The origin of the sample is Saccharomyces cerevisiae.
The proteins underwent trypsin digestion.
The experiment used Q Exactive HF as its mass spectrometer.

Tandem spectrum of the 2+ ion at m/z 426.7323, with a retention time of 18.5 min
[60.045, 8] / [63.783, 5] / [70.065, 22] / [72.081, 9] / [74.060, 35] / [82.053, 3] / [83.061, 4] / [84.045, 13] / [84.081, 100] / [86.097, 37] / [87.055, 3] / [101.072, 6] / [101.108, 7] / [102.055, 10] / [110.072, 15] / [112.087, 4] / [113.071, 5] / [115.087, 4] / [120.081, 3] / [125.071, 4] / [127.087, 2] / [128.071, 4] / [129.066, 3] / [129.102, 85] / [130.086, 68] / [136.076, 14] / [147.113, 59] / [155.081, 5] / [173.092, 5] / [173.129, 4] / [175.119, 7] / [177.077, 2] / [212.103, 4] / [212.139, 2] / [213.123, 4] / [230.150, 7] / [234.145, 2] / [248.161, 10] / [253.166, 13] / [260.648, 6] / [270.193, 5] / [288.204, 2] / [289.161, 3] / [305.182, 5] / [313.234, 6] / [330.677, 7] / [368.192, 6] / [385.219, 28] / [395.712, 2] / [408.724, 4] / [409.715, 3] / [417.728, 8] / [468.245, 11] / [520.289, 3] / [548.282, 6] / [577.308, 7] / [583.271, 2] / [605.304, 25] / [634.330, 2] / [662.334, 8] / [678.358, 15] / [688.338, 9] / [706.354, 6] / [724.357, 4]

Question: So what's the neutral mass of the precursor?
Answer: 851.450 Da, obtained as 2 × (m/z − 1.00728).

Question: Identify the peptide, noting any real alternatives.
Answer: LRDYGTK 99%

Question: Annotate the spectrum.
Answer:
m/z 74.060: immonium T
m/z 84.081: immonium K-NH3
m/z 86.097: immonium L/I
m/z 101.108: immonium K
m/z 112.087: immonium R-NH3
m/z 129.102: y1-H2O
m/z 130.086: y1-NH3
m/z 136.076: immonium Y
m/z 147.113: y1
m/z 230.150: y2-H2O
m/z 248.161: y2
m/z 253.166: b2-NH3
m/z 270.193: b2
m/z 305.182: y3
m/z 368.192: b3-NH3
m/z 385.219: b3
m/z 417.728: prec-H2O++
m/z 468.245: y4
m/z 520.289: a4
m/z 548.282: b4
m/z 577.308: a5
m/z 583.271: y5
m/z 605.304: b5
m/z 678.358: a6
m/z 688.338: b6-H2O
m/z 706.354: b6